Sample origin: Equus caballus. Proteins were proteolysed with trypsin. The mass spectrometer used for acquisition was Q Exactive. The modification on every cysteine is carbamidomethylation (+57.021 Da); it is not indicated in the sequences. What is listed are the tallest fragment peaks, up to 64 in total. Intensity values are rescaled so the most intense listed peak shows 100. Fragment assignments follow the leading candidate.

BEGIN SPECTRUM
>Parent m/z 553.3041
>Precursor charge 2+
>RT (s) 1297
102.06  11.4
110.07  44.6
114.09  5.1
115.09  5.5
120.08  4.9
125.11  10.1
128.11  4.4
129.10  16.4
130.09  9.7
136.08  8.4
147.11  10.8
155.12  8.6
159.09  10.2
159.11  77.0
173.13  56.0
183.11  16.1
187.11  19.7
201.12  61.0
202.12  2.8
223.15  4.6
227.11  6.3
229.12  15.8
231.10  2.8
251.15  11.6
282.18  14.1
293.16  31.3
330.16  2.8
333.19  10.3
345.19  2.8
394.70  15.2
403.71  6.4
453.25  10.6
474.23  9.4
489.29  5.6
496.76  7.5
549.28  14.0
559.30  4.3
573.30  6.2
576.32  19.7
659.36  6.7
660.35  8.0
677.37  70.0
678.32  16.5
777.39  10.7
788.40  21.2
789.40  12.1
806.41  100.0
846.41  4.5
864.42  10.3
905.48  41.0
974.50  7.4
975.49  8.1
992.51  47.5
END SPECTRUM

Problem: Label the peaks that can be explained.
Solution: 806.41 [y6], 159.11 [internal-SV-CO], 677.37 [y5], 201.12 [b2], 173.13 [a2], 992.51 [y8], 905.48 [y7], 788.40 [y6-H2O], 576.32 [y4], 187.11 [internal-SV], 129.10 [y1-H2O], 183.11 [b2-H2O], 229.12 [internal-VE], 394.70 [y6-H2O^2], 282.18 [b3-H2O], 102.06 [E immonium], 147.11 [y1], 453.25 [y7^2], 333.19 [y2], 159.09 [W immonium], 130.09 [y1-NH3], 474.23 [internal-ETSR], 975.49 [y8-NH3], 660.35 [y5-NH3], 496.76 [y8^2], 974.50 [y8-H2O], 659.36 [y5-H2O], 403.71 [y6^2], 489.29 [y3], 559.30 [y4-NH3], 345.19 [internal-TSR], 231.10 [internal-ET], 330.16 [internal-VET]

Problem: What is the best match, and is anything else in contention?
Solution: {"LSVETSRWK": "almost certain"}

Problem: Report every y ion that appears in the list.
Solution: y1, y2, y3, y4, y5, y6, y7 and y8.

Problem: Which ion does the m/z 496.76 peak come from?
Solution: m/z 496.76 is identified as y8^2, representing the last 8 residues (SVETSRWK), charge 2+.

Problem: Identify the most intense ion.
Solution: The peak at m/z 806.41 is assigned to y6, which represents the last 6 residues (ETSRWK), charge 1+.

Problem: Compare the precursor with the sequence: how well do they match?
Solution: Theoretical m/z 553.3037; mass error +0.8 ppm.